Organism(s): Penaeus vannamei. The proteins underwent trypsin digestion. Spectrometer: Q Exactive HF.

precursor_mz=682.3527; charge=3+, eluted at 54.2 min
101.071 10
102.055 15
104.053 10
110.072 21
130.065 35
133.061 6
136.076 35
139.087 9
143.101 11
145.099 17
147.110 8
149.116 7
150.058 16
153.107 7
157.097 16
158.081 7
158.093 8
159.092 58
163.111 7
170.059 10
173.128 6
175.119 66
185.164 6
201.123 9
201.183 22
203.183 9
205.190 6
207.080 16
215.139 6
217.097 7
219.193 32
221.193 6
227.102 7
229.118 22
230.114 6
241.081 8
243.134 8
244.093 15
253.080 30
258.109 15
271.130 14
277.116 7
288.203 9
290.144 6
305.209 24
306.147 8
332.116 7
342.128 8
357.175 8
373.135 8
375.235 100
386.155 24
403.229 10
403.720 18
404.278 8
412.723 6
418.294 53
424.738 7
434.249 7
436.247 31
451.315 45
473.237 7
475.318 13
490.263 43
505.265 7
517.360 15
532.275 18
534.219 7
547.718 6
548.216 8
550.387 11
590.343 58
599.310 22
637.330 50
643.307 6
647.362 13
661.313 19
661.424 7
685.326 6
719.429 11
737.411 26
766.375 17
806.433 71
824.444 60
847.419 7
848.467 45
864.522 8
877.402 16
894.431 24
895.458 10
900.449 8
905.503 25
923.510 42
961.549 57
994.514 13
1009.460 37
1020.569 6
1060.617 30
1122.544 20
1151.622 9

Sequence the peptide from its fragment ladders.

Precursor: m/z 682.3527; charge: 3+; neutral mass: 2044.036 Da.

y series, C-terminal residue first, counted from water plus a proton (19.018):
y1 175.119: +156.101 = R
y2 288.203: +113.084 = L/I
y3 375.235: +87.032 = S
y4 490.263: +115.028 = a gap consistent with D
y5 637.330: +147.067 = F
y6 766.375: +129.045 = E
y7 894.431: +128.056 = Q
y8 1009.460: +115.029 = D
y9 1122.544: +113.084 = L/I
Taking the last y ion from MH+ leaves 922.50 = an unread stretch

From the N-terminus, the b series, with one proton (1.007) as its origin:
b1 418.294: +417.287 = L/I with the terminal +304.21
b2 475.318: +57.024 = G
b3 590.343: +115.025 = D
b4 737.411: +147.068 = F
b5 824.444: +87.033 = S
b6 923.510: +99.066 = V
b8 1151.622: +228.112 = a gap (could be D + L/I, or E + V, or M + P, in either order)

Sequence with mass gaps: [+304.2054]-LGDFSVLDQEF[115.028]SLR. Read L as L or I.

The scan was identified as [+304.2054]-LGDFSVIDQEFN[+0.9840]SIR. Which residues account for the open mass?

- N[+0.9840]: calculated 115.027, observed 115.028
Peptide mass: 2044.042 Da (calculated).

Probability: 99%
Annotated peaks:
y1: 175.12
y2: 288.20
y3: 375.24
y4: 490.26
y5: 637.33
y6: 766.38
y7: 894.43
y8: 1009.46
y9: 1122.54
b1: 418.29
b2: 475.32
b3: 590.34
b4: 737.41
b5: 824.44
b6: 923.51
b8: 1151.62
y1-NH3: 158.09
y4-NH3: 473.24
y7-NH3: 877.40
b5-H2O: 806.43
b6-H2O: 905.50
int(SI-CO): 173.13
int(SI): 201.12
int(ID): 229.12
int(QE-CO): 230.11
int(DQ): 244.09
int(QE): 258.11
int(EF): 277.12
int(IDQ): 357.18
int(DQE): 373.14
imm(Q): 101.07
imm(E): 102.06